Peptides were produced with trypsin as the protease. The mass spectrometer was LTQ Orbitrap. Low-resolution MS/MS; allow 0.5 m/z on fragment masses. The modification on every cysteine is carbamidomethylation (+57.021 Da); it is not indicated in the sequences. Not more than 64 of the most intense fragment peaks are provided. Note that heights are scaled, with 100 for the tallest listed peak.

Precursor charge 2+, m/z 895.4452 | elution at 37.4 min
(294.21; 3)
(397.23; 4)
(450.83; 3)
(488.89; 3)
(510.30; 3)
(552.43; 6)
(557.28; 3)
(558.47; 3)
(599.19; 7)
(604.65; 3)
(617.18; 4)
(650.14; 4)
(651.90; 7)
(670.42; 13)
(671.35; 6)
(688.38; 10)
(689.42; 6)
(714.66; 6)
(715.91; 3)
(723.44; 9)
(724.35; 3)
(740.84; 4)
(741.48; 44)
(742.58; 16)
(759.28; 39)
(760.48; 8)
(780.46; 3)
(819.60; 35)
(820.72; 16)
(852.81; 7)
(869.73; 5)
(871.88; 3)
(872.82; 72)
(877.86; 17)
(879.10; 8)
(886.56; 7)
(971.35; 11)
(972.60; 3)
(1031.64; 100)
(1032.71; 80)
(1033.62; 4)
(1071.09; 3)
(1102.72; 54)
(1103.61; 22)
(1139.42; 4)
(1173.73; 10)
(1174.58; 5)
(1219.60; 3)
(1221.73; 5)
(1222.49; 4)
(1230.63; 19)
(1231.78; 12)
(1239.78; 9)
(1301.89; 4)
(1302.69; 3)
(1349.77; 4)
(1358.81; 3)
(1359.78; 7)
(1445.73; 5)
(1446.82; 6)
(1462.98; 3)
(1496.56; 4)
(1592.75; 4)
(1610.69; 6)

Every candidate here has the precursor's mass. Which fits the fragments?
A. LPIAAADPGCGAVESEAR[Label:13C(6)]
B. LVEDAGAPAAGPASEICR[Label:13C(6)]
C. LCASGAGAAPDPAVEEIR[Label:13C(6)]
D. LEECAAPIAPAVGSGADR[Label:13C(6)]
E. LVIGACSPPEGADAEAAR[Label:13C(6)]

Best fit: C

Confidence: 99%
Peak assignments: y2 at 294.21; y4 at 552.43; y7 at 819.60; y9 at 1031.64; y10 at 1102.72; y11 at 1173.73; y12 at 1230.63; y13 at 1301.89; y14 at 1358.81; y15 at 1445.73; y15²⁺ at 723.44; b7 at 617.18; b8 at 688.38; b11 at 971.35; b13 at 1139.42; b16 at 1496.56; b7-H2O at 599.19; b8-H2O at 670.42; b9-H2O at 741.48; b15-H2O at 1349.77; b9 or y16²⁺ at 759.28; precursor-H2O²⁺ at 886.56; b8-H2O iso1 at 671.35; b8 iso1 at 689.42; b9-H2O iso1 at 742.58; y7 iso1 at 820.72; y9 iso1 at 1032.71; y10 iso1 at 1103.61; y11 iso1 at 1174.58; y12 iso1 at 1231.78